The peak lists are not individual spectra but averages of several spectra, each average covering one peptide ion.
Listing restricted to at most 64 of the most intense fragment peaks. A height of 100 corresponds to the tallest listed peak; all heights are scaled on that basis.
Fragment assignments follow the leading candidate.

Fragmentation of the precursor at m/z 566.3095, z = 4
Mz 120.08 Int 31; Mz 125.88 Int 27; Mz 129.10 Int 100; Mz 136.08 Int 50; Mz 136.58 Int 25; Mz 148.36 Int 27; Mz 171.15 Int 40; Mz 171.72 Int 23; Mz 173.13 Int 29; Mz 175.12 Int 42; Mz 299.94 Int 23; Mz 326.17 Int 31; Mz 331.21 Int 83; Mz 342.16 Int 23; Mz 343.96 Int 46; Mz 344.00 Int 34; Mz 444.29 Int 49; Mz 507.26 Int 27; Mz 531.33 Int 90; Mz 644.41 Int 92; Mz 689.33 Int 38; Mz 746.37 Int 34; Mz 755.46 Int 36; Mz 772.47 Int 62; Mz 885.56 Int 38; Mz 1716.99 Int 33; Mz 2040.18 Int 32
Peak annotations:
- imm. Y, 136.08
- a2, 171.15
- y1, 175.12
- int. PLD, 326.17
- y3, 331.21
- y4, 444.29
- y5, 531.33
- y6, 644.41
- b12++, 689.33
- y7-NH3, 755.46
- y7, 772.47
- y8, 885.56
Assignment: VVKPLDYEAM(ox)QSLQLSIGVR
Assignment confidence: fairly high
Modified residues: oxidation on M10
Theoretical neutral mass: 2261.2090 Da
Protein: Desmoglein-1 (DSG1, Q02413)
Stretches of unproven order: V1-S12, G18-V19

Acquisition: The sample analysed here came from Homo sapiens. MS/MS fragmentation: HCD.